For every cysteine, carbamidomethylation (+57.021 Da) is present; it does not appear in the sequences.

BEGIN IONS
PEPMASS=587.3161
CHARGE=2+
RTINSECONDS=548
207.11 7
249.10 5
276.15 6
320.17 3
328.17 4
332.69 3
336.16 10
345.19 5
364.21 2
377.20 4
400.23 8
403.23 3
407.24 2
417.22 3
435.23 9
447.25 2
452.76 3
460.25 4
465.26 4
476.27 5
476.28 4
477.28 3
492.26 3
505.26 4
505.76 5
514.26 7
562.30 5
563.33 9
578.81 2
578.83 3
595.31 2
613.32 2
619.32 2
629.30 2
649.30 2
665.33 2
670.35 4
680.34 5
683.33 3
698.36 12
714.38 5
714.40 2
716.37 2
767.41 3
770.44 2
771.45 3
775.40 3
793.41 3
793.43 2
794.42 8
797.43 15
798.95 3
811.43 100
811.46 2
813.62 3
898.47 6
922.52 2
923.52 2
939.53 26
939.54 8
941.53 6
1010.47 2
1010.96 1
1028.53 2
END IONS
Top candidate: SFKPTHVTEK (confidence 0.99)
PTMs: none; Formula: C53H84N14O16; Error: -1.1 ppm; Backbone bonds with an ion: 8 of 9; From protein: UspA domain protein (Fjoh_1627, A5FJF6); Protein positions: 190-199; Observed mass: 1172.618 Da; Termini: one end was not made by the enzyme; Residues whose order the peaks leave open: S1-F2
Peak annotations:
| m/z | ion |
|---|---|
| 276.15 | y2 |
| 377.20 | y3 |
| 476.27 | y4 |
| 613.32 | y5 |
| 714.38 | y6 |
| 811.43 | y7 |
| 939.53 | y8 |
| 460.25 | b4 |
| 698.36 | b6 |
| 797.43 | b7 |
| 898.47 | b8 |
| 514.26 | b9^2 |
| 595.31 | y5-H2O |
| 793.41 | y7-H2O |
| 345.19 | b3-H2O |
| 505.26 | b9-H2O^2 |
| 505.76 | b9-NH3^2 |
| 207.11 | a2 |
| 578.81 | precursor-NH3^2 |
| 336.16 | PTH internal |
| 435.23 | PTHV internal |

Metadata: The sample derives from Flavobacterium johnsoniae. The proteins were cleaved with trypsin. The data come from timsTOF Pro.